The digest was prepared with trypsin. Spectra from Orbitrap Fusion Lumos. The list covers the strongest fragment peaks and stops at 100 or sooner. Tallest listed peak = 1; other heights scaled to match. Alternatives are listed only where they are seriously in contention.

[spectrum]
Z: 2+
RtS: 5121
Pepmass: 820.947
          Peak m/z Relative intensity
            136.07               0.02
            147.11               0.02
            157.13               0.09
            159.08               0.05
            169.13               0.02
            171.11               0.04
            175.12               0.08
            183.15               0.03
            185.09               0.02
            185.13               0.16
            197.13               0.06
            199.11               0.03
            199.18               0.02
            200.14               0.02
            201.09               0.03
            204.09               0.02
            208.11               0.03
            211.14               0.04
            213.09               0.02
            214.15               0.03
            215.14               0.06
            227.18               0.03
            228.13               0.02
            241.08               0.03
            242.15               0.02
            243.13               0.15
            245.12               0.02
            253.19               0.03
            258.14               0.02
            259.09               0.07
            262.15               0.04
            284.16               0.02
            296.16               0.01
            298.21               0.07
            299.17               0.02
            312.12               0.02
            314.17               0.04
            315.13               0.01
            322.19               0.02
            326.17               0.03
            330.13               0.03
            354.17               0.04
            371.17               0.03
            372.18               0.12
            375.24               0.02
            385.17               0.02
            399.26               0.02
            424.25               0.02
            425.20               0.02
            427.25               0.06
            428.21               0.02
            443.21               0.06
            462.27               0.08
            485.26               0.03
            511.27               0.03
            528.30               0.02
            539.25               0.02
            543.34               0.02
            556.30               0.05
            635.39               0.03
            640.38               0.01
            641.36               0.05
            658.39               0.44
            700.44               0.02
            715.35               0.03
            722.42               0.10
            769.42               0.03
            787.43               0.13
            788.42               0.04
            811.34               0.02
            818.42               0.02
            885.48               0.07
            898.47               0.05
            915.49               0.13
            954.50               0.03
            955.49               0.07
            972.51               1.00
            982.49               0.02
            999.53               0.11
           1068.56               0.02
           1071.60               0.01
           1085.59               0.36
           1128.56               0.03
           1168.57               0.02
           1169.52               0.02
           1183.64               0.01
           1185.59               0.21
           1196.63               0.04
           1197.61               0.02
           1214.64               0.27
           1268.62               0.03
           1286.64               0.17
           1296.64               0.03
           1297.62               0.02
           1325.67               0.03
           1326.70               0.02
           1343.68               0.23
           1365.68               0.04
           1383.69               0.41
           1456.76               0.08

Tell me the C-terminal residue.
That is arginine (R).

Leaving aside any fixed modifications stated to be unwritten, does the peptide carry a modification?
None.

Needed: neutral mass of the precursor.
1639.879 Da, found by subtracting 1.00728 from the m/z and multiplying the difference by 2.

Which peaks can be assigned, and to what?
- 175.12: y1+ +R
- 262.15: y2+ +S
- 375.24: y3+ +L
- 462.27: y4+ +S
- 658.39: y6+ +PV
- 787.43: y7+ +E
- 915.49: y8+ +Q
- 972.51: y9+ +G
- 1085.59: y10+ +I
- 1214.64: y11+ +E
- 1343.68: y12+ +E
- 1456.76: y13+ +L
- 185.13: b2+ +AL
- 298.21: b3+ +L
- 427.25: b4+ +E
- 556.30: b5+ +E
- 245.12: y2-NH3+
- 640.38: y6-H2O+
- 641.36: y6-NH3+
- 769.42: y7-H2O+
- 898.47: y8-NH3+
- 954.50: y9-H2O+
- 955.49: y9-NH3+
- 1068.56: y10-NH3+
- 1196.63: y11-H2O+
- 1197.61: y11-NH3+
- 1325.67: y12-H2O+
- 157.13: a2+
- 399.26: a4+
- 528.30: a5+
- 169.13: internal PV-CO
- 171.11: internal IG
- 197.13: internal PV
- 199.18: internal LL-CO
- 215.14: internal LE-CO
- 227.18: internal LL
- 241.08: internal EE-H2O
- 243.13: internal LE
- 259.09: internal EE
- 284.16: internal PVS
- 299.17: internal IGQ
- 315.13: internal GQE
- 326.17: internal EPV
- 354.17: internal LEE-H2O
- 372.18: internal LEE
- 428.21: internal EIGQ
- 485.26: internal LLEE

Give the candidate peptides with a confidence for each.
{"ALLEEIGQEPVSLSR": "99%"}

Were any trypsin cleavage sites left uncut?
There are none.

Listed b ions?
b2, b3, b4 and b5.

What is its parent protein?
3-hydroxyacyl-CoA dehydrogenase NAD binding domain-containing protein (g.22256, A0A1B6EMD7, Cuerna arida), residues 132 to 146; number of other genes with the same peptide: 1.

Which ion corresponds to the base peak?
m/z 972.51 is y9+: the last 9 residues (GQEPVSLSR), charge 1+.